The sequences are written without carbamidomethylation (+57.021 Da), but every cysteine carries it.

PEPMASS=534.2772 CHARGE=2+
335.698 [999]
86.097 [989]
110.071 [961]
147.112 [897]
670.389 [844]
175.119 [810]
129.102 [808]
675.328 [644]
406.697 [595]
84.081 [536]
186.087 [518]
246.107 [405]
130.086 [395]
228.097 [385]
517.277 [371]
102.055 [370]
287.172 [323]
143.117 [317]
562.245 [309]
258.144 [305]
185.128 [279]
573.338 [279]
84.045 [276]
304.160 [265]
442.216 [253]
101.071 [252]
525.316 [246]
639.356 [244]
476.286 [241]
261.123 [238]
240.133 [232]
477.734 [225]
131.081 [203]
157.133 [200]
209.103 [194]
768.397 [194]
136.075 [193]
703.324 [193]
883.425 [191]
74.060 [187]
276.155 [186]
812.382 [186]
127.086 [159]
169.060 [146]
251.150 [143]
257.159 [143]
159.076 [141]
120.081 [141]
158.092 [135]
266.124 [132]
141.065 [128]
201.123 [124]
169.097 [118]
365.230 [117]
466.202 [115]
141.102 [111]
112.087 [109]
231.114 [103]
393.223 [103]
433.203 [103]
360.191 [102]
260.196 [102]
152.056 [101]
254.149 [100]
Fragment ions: 84.045 imm. E-H2O | 86.097 imm. L/I | 102.055 imm. E | 110.071 imm. H | 112.087 imm. R-NH3 | 157.133 a2 | 158.092 y1-NH3 | 175.119 y1 | 185.128 b2 | 304.160 y2 | 365.230 a4 | 393.223 b4 | 406.697 y6^2 | 433.203 y3 | 442.216 y7^2 | 477.734 y8^2 | 562.245 y4 | 675.328 y5 | 812.382 y6 | 883.425 y7
Putative peptide: LAAHLEEER
Conf.: very high, 99%
Formula: C45H74N14O16; Calculated monoisotopic mass: 1066.5407 Da; Precursor mass error: -0.8 ppm; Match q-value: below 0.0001; From protein: Cortactin-binding protein 2 (Cttnbp2, B9EJA2); Precursor neutral mass: 1066.540 Da

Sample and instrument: Origin (species): Mus musculus. The sample: genotype: wild type. Digestion: trypsin. The mass spectrometer used was Q Exactive Plus, with HCD as the fragmentation method.